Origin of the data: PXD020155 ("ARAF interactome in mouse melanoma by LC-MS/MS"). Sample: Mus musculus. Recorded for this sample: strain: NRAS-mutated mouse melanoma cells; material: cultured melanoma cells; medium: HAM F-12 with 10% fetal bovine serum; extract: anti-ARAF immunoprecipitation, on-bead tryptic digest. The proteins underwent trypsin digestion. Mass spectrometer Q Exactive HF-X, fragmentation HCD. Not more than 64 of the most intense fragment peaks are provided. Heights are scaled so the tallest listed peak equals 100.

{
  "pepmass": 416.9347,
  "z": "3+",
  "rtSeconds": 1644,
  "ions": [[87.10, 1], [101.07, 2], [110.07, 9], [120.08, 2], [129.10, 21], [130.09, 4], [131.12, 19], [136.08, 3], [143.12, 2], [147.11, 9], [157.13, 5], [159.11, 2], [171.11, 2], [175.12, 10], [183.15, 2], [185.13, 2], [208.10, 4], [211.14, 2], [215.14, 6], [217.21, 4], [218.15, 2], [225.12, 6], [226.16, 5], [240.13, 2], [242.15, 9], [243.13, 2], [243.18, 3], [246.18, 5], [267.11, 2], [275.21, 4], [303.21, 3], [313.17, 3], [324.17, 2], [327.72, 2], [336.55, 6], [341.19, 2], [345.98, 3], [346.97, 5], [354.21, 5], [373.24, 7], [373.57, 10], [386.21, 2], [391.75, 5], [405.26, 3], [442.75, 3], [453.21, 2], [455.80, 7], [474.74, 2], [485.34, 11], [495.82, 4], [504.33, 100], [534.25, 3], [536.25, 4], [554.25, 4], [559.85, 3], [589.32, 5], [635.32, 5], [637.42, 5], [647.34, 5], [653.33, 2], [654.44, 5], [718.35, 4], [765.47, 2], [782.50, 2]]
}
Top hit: LQPKQPLRLR
Assignment confidence: 0.99
Chemical formula: C56H101N19O13
Monoisotopic mass: 1247.7826 Da
Precursor error: -0.3 ppm
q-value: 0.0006
Source protein: Mediator of RNA polymerase II transcription subunit 16 (Med16, Q6PGF3)
Residues the ladder does not order: L1-Q2, P6-L9
Peak assignments:
504.33 → y8++
175.12 → y1
242.15 → b2
455.80 → y7++
336.55 → y8+++
225.12 → b2-NH3
654.44 → y5
391.75 → y6++
226.16 → internal PK
354.21 → internal QPK
637.42 → y5-NH3
495.82 → y8-NH3++
559.85 → y9-NH3++
782.50 → y6
101.07 → imm(Q)
183.15 → internal PL-CO
211.14 → internal PL
327.72 → y5++
Probable second peptide in the scan: SVHETVLPIKK (3+, m/z 417.59): y1 147.11, y2 275.21, b3 324.17, b4 453.21, y4 485.34, b5 554.25, b6 653.33